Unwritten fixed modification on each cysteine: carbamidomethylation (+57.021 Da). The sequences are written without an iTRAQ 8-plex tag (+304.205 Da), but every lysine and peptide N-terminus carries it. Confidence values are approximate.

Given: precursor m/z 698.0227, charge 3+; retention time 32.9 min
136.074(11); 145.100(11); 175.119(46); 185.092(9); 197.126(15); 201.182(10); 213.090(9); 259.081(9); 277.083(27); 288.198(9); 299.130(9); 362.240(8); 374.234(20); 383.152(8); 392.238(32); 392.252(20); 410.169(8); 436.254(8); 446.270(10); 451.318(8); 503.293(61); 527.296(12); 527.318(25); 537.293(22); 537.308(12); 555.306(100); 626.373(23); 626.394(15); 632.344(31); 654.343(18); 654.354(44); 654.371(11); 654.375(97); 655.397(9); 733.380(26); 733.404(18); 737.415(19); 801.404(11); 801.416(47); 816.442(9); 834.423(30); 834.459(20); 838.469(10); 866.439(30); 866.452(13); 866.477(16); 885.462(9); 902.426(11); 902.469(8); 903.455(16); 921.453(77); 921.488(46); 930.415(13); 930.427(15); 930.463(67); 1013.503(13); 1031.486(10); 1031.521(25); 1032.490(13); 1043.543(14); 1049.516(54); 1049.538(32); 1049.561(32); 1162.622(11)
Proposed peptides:
- SYVM[Oxidation]EIQSTTEGSAIR, firm, 99%
Modifications: oxidation on M4 | Explained intensity: 61% | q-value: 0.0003 | Species: Felis catus | Residues whose order the peaks leave open: S13-A14
Marked peaks: 136.074 (immonium Y) | 175.119 (y1) | 277.083 (int M[Oxidation]E) | 288.198 (y2) | 392.238 (b1) | 446.270 (y4) | 503.293 (y5) | 527.318 (a2) | 537.293 (b2-H2O) | 555.306 (b2) | 626.373 (a3) | 632.344 (y6) | 654.375 (b3) | 733.380 (y7) | 737.415 (b4-CH4SO) | 801.416 (b4) | 834.423 (y8) | 866.452 (b5-CH4SO) | 903.455 (y9-H2O) | 921.453 (y9) | 930.463 (b5) | 1031.521 (y10-H2O) | 1032.490 (y10-NH3) | 1043.543 (b6) | 1049.516 (y10) | 1162.622 (y11)

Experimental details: Species sampled: Felis catus. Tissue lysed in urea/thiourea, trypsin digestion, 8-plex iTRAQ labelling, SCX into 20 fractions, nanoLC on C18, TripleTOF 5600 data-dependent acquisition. Sample details: time: 7 days post-infection. The digestion used trypsin. Tandem mass spectra were obtained on TripleTOF 5600.